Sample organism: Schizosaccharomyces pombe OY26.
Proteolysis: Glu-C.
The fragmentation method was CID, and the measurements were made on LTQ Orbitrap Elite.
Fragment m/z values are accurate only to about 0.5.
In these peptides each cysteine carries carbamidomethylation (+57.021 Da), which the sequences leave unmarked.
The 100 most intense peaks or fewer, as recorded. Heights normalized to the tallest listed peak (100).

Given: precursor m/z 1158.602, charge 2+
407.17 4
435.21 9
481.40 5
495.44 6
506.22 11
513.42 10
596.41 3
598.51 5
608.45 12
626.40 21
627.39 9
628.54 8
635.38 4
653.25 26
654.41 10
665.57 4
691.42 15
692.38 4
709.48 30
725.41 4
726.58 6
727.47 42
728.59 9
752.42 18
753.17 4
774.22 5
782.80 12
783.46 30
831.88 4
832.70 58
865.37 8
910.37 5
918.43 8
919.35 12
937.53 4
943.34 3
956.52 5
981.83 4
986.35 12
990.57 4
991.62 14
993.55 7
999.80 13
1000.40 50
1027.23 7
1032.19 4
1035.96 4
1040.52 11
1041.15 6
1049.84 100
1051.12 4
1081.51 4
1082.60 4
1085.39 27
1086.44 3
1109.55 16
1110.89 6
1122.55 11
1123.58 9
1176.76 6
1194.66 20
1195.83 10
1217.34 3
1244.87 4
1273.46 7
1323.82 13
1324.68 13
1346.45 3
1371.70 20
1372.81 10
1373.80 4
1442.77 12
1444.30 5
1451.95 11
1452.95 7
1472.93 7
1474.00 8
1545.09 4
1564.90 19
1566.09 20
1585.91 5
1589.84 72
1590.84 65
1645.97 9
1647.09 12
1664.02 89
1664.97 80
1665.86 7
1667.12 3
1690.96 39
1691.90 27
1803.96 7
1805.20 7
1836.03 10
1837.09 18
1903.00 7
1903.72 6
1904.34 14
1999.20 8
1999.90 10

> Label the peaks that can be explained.
481.40: y4, 596.41: y5, 653.25: y6, 752.42: y7, 865.37: y8, 993.55: y9, 1122.55: y10, 1589.84: y14, 1690.96: y15, 1803.96: y16, 1903.00: y17, 513.42: b6, 626.40: b7, 727.47: b8, 1081.51: b11, 1194.66: b12, 1323.82: b13, 1451.95: b14, 1564.90: b15, 1664.02: b16, 1836.03: b18, 1999.20: b19, 635.38: y6-H2O, 495.44: b6-H2O, 608.45: b7-H2O, 709.48: b8-H2O, 1176.76: b12-H2O, 1645.97: b16-H2O, 598.51: a7, 627.39: b7 iso1, 654.41: y6 iso1, 728.59: b8 iso1, 1123.58: y10 iso1, 1195.83: b12 iso1, 1324.68: b13 iso1, 1452.95: b14 iso1, 1566.09: b15 iso1, 1590.84: y14 iso1, 1664.97: b16 iso1, 1691.90: y15 iso1

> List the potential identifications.
1. TGVGVVLTPEQIEQLVGDYVAE (99%)

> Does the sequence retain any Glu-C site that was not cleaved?
2 skipped, after E10 and E13.

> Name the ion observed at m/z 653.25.
You are looking at y6 at m/z 653.25, which corresponds to the last 6 residues (GDYVAE), charge 1+.